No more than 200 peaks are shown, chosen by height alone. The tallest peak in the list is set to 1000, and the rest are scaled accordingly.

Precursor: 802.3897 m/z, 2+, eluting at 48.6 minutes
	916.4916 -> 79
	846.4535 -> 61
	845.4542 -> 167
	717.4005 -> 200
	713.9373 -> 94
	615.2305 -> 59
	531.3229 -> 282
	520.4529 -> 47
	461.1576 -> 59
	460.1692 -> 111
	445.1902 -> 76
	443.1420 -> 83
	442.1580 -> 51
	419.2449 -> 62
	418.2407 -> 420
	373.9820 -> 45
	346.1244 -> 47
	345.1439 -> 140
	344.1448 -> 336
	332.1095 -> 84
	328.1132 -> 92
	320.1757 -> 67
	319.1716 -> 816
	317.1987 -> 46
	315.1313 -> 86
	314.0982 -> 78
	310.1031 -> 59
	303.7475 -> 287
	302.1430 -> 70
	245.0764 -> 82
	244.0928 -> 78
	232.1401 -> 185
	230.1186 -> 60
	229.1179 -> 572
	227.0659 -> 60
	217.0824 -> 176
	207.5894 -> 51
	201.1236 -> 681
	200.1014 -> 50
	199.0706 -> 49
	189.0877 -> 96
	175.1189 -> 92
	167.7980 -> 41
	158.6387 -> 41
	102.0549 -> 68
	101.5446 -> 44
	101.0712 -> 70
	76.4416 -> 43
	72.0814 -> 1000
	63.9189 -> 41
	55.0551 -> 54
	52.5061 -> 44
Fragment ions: 175.1189 y(1), 232.1401 y(2), 319.1716 y(3), 418.2407 y(4), 531.3229 y(5), 717.4005 y(6), 845.4542 y(8), 916.4916 y(9), 229.1179 b(2), 344.1448 b(3), 445.1902 b(4), 302.1430 y(3)-NH3, 201.1236 a(2), 189.0877 DT-CO internal, 199.0706 DT-H2O internal, 200.1014 QA internal, 217.0824 DT internal, 227.0659 ED-H2O internal, 244.0928 DQ internal, 245.0764 ED internal, 314.0982 DTD-H2O internal, 315.1313 DQA internal, 328.1132 EDT-H2O internal, 332.1095 DTD internal, 346.1244 EDT internal, 460.1692 DTDQ internal, 72.0814 imm V, 101.0712 imm Q, 102.0549 imm E, 230.1186 b(2) isotope, 320.1757 y(3) isotope, 419.2449 y(4) isotope, 846.4535 y(8) isotope
Potential peptides:
1. VEDTDQAGAWLVSGR | confident
Matched intensity: 83%
Bonds covered: 11 of 14
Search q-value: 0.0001
Protein: Large ribosomal subunit assembly factor BipA (bipA, A0A3F3H0F6)
Residues: 354-368
Organism: Fructobacillus tropaeoli
Order taken from the database: V1-E2, D5-Q6, G8-A9

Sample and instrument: Derived from Fructobacillus tropaeoli. Conditions of this sample: strain: CRL 2034; material: cell-free extract; medium: MRSf; time: 24 h growth; extract: size-exclusion chromatography selenium peak fraction, trypsin digest. Digested with trypsin. Instrument = Q Exactive HF; fragmentation = HCD.